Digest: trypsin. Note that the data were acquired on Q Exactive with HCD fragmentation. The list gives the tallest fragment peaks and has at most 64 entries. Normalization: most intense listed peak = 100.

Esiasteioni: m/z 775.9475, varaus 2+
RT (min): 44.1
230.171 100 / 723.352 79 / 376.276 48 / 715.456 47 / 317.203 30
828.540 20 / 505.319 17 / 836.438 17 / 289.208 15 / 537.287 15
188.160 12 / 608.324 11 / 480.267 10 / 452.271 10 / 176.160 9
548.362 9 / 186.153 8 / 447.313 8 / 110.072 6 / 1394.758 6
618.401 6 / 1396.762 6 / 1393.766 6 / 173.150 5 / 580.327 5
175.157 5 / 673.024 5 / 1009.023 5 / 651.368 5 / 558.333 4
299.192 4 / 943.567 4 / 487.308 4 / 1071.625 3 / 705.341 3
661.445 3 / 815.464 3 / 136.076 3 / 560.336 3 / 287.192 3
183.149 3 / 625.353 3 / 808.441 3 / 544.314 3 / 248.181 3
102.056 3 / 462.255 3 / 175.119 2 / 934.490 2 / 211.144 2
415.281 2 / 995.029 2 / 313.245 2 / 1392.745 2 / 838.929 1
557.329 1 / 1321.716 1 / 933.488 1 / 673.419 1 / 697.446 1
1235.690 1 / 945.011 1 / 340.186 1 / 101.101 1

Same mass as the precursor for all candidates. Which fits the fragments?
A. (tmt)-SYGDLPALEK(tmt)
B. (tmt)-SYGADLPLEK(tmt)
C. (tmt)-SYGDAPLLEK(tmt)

Final answer: B, (tmt)-SYGADLPLEK(tmt). For the b and y ions, the match counts are 8 for A, 14 for B and 10 for C.

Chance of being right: 99%
Peak assignments:
376.28  y1+
505.32  y2+
618.40  y3+
715.46  y4+
828.54  y5+
943.57  y6+
1071.63  y8+
317.20  b1+
480.27  b2+
537.29  b3+
608.32  b4+
723.35  b5+
836.44  b6+
933.49  b7+
487.31  y2-H2O+
697.45  y4-H2O+
462.26  b2-H2O+
705.34  b5-H2O+
289.21  a1+
452.27  a2+
580.33  a4+
808.44  a6+
183.15  internal LP-CO
211.14  internal LP
340.19  internal PLE
102.06  imm(E)
136.08  imm(Y)
230.17  whole tag